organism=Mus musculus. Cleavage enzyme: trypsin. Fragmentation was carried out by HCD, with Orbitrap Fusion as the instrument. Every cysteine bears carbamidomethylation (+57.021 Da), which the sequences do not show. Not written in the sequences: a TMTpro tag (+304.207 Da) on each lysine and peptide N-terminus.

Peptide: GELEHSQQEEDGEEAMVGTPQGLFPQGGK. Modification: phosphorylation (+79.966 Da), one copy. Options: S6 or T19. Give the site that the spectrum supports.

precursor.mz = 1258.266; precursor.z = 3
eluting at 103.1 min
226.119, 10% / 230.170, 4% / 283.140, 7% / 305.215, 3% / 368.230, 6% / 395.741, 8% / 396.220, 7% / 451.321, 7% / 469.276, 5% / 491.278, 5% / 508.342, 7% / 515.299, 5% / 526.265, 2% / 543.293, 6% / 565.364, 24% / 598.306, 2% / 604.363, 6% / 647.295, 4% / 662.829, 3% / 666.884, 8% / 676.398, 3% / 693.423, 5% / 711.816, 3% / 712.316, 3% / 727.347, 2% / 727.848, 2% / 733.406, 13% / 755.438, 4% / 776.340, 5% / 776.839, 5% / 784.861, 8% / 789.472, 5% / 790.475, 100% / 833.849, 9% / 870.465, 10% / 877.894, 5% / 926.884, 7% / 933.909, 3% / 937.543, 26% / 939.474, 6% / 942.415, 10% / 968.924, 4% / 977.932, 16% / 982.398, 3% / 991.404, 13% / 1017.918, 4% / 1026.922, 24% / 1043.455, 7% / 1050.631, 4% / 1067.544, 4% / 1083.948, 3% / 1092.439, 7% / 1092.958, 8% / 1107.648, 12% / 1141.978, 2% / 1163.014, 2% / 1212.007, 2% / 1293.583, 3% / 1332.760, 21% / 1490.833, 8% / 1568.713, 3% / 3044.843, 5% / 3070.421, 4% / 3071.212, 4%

It is on S6, making the peptide GELEHS(+79.97)QQEEDGEEAMVGTPQGLFPQGGK. The fragment evidence, b11++ at 833.849, b14++ at 991.404 and b15++ at 1026.922, agrees with S6 but not with T19.

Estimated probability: 99%
Fragment ions: y1 = 451.321, y2 = 508.342, y3 = 565.364, y4 = 693.423, y5 = 790.475, y5++ = 395.741, y6 = 937.543, y6++ = 469.276, y7 = 1050.631, y8 = 1107.648, y10 = 1332.760, y10++ = 666.884, y12 = 1490.833, b2 = 491.278, b3 = 604.363, b4 = 733.406, b5 = 870.465, b8 = 1293.583, b8++ = 647.295, b9++ = 711.816, b10++ = 776.340, b11++ = 833.849, b13++ = 926.884, b14++ = 991.404, b15++ = 1026.922, b16++ = 1092.439, b17++ = 1141.978, y4-NH3 = 676.398, b7-H3PO4 = 1067.544, b8-H3PO4++ = 598.306, b9-H3PO4++ = 662.829, b10-H3PO4++ = 727.347, b11-H3PO4 = 1568.713, b11-H3PO4++ = 784.861, b13-H3PO4++ = 877.894, b14-H3PO4++ = 942.415, b14-H2O++ = 982.398, b15-H3PO4++ = 977.932, b15-H2O++ = 1017.918, b16-H3PO4++ = 1043.455, b19-H2O++ = 1212.007, int PQ = 226.119, int PQG = 283.140, int PQGLF = 543.293, whole tag = 305.215, b9++ M+1 = 712.316, b10-H3PO4++ M+1 = 727.848, b10++ M+1 = 776.839